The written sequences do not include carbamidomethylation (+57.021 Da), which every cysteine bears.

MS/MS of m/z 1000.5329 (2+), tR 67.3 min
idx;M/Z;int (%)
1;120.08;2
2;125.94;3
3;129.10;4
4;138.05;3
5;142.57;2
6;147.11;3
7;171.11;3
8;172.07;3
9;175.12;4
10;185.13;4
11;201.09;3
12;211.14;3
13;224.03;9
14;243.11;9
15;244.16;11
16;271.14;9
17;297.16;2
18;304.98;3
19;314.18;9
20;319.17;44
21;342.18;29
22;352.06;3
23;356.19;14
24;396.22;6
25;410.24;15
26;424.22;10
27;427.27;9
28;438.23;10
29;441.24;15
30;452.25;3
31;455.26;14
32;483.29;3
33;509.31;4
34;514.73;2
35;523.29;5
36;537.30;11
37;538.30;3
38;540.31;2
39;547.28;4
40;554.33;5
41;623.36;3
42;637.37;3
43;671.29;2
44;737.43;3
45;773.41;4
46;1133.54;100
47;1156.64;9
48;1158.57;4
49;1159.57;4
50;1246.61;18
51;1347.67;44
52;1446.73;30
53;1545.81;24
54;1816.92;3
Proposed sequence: IAGNVVVTLPTSTAELDGSR
Certainty: near certain, 99%
Modified residues: none | Molecular formula: C85H146N24O31 | Mass error: -3.7 ppm | Observed mass: 1999.051 Da | Stretches of unproven order: I1-A2, G3-N4, P10-E15, L16-D17, G18-S19
Labelled peaks: 172.07 -> internal GN, 175.12 -> y1, 185.13 -> b2, 201.09 -> internal AE, 211.14 -> internal LP, 243.11 -> internal AGN, 271.14 -> internal GNV, 319.17 -> y3, 342.18 -> internal AGNV, 356.19 -> b4, 427.27 -> a5, 438.23 -> b5-NH3, 455.26 -> b5, 537.30 -> b6-NH3, 547.28 -> y5, 554.33 -> b6, 773.41 -> y15(2+), 1133.54 -> y11, 1246.61 -> y12, 1347.67 -> y13, 1446.73 -> y14, 1545.81 -> y15

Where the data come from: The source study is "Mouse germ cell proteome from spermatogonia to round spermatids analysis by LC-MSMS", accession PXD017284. Sample organism: Mus musculus. The digestion used trypsin. Which instrument and fragmentation? Q Exactive HF and HCD.